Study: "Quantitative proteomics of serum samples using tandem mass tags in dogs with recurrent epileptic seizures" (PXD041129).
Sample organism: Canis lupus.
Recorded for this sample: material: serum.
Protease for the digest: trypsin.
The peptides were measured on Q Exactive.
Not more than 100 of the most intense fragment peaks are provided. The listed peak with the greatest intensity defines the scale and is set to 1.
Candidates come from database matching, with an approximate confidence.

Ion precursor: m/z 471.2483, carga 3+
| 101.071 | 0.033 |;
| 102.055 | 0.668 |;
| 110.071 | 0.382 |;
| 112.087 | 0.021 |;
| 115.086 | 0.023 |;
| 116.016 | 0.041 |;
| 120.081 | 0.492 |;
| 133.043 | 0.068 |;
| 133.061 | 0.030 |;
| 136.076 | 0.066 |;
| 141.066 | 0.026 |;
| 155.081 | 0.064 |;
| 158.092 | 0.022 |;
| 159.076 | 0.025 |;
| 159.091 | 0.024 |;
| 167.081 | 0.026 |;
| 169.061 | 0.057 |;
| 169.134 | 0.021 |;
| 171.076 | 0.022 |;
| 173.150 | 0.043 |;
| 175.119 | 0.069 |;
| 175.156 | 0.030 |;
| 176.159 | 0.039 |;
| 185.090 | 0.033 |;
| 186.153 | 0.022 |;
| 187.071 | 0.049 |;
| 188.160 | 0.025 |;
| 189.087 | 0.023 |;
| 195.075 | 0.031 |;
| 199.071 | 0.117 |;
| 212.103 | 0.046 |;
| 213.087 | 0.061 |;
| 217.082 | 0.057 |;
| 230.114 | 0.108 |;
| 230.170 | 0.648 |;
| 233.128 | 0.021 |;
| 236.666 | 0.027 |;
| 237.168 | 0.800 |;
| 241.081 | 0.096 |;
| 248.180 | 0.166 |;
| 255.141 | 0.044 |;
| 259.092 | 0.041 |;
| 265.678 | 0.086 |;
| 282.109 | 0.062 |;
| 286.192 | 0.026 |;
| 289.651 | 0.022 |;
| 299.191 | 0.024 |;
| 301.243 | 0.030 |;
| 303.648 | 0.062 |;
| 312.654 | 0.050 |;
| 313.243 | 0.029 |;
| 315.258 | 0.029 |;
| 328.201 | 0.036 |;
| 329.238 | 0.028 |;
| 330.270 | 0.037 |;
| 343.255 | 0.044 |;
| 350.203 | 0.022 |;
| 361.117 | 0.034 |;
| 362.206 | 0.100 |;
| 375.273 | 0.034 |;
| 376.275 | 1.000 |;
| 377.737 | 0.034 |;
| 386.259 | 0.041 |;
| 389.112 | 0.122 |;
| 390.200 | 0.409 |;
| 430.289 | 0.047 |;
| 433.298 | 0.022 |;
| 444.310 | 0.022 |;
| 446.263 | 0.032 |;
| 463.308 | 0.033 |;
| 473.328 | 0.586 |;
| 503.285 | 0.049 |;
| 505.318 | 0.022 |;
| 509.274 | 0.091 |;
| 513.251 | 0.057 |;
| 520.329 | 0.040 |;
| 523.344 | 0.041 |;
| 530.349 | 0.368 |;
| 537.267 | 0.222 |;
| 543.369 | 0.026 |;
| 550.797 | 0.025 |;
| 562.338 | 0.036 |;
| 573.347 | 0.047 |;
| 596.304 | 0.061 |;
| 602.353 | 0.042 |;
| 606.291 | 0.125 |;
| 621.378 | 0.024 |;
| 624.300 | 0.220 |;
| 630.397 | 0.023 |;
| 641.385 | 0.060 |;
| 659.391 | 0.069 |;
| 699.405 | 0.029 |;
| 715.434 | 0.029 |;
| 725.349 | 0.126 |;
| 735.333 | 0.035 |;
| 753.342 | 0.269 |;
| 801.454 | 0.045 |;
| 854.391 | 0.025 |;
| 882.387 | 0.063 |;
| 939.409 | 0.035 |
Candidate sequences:
1. [TMT6plex]-C[Carbamidomethyl]FSEEGPK[TMT6plex] (confidence 99%)
Elemental formula: C56[13C]8H100N12[15N]2O19S
Mass error: +0.8 ppm
Neutral mass: 1410.723 Da
Cleavage: one end was not made by the enzyme
Assigned peaks:
376.275: y1
237.168: y2^2
102.055: imm. E
230.170: whole tag
473.328: y2
120.081: imm. F
390.200: b1
530.349: y3
753.342: b4
537.267: b2
624.300: b3
725.349: a4
606.291: b3-H2O
199.071: int(SE-H2O)
362.206: a1
241.081: int(EE-H2O)
509.274: a2
265.678: y3^2
659.391: y4
133.043: imm. C(cam)
155.081: int(GP)
882.387: b5
596.304: a3
641.385: y4-H2O
217.082: int(SE)
169.061: int(EG-H2O)
187.071: int(EG)
259.092: int(EE)
939.409: b6
735.333: b4-H2O
854.391: a5
159.076: int(EG-CO)
189.087: int(SE-CO)